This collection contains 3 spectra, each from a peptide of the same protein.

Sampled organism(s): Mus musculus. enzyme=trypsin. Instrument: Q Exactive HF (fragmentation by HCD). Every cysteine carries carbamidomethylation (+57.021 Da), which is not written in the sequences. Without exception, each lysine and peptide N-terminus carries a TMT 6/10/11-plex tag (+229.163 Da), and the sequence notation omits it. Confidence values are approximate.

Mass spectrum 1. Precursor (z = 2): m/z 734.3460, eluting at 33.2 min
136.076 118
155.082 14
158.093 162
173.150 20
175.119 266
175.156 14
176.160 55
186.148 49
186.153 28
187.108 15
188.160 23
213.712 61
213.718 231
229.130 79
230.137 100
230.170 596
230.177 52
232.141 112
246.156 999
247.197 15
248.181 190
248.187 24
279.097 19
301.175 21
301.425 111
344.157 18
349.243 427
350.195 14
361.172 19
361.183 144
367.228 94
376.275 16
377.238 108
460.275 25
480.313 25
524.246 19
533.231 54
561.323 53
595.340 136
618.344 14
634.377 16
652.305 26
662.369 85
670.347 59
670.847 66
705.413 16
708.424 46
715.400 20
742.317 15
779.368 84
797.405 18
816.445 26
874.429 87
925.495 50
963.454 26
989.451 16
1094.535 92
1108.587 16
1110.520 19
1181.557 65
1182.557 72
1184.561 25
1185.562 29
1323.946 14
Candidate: FM(+15.99)TTAM(+15.99)YDAR (0.99)
Marked peaks: imm. Y 136.076, y1-NH3 158.093, y1 175.119, y2-NH3 229.130, whole tag 230.170, y2 246.156, YD internal 279.097, y3-NH3 344.157, a1 349.243, y3 361.183, b1 377.238, b2-CH4SO 460.275, y4 524.246, b3-CH4SO 561.323, b4-CH4SO 662.369, y6 742.317, y7-CH4SO 779.368, b5 797.405

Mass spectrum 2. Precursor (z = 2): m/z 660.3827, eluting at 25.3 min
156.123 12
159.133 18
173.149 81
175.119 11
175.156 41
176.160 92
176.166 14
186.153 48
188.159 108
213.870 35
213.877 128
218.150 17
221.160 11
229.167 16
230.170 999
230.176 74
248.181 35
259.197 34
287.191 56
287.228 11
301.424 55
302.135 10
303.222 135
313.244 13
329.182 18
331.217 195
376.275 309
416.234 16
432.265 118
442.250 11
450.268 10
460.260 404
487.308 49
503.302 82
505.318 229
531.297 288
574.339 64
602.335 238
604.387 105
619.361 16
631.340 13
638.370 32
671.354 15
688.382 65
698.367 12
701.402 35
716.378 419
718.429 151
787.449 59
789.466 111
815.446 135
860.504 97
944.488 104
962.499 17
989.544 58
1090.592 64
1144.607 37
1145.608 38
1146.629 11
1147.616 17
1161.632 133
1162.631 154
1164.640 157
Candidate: TEAANVEK (0.99)
Marked peaks: whole tag 230.170, a1 303.222, b1 331.217, y1 376.275, a2 432.265, b2-H2O 442.250, b2 460.260, y2-H2O 487.308, a3 503.302, y2 505.318, b3 531.297, a4 574.339, b4 602.335, y3 604.387, a5 688.382, b5-H2O 698.367, y4-NH3 701.402, b5 716.378, y4 718.429, a6 787.449, y5 789.466, b6 815.446, y6 860.504, b7 944.488, y7 989.544

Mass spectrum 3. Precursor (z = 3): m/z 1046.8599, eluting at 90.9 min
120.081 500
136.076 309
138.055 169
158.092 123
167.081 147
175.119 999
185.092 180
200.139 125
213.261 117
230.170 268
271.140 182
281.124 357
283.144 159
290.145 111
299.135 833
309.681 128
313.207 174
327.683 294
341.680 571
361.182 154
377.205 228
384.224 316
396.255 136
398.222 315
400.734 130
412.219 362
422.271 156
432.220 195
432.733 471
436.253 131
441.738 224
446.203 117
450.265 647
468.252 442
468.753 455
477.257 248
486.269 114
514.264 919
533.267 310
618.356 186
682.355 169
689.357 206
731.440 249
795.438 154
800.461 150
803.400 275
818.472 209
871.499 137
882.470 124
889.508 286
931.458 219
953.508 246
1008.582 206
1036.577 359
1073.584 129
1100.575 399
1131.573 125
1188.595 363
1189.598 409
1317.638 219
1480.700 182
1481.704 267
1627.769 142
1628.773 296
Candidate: M(+15.99)HPALSAFPSNIFYEGSLQNGVTAADR (0.99)
Marked peaks: imm. F 120.081, imm. Y 136.076, y1-NH3 158.092, PS-H2O internal 167.081, y1 175.119, PS internal 185.092, whole tag 230.170, NGV internal 271.140, PSN-H2O internal 281.124, y2 290.145, PSN internal 299.135, b4 2+ 341.680, y3 361.182, b1 377.205, b5 2+ 398.222, PSNI internal 412.219, y4 432.220, b6-H2O 2+ 432.733, b6 2+ 441.738, FPSN internal 446.203, b2-CH4SO 450.265, b7-H2O 2+ 468.252, b7-H2O 2+ isotope 468.753, b7 2+ 477.257, a2 486.269, b2 514.264, y5 533.267, b4-CH4SO 618.356, b4 682.355, y7 689.357, b5-CH4SO 731.440, b5 795.438, y8 803.400, b6-CH4SO 818.472, b6 882.470, b7-CH4SO 889.508, y9 931.458, b7 953.508, b8-CH4SO 1036.577, b8 1100.575, y11 1131.573, y12 1188.595, y12 isotope 1189.598, y13 1317.638, y14 1480.700, y14 isotope 1481.704, y15 1627.769

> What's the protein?
Regulator of nonsense transcripts 1 (Upf1, Q9EPU0).

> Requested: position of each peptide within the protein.
MHPALSAFPSNIFYEGSLQNGVTAADR (710-736), TEAANVEK (774-781), FMTTAMYDAR (935-944).

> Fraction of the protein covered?
4% (45 of 1124 residues).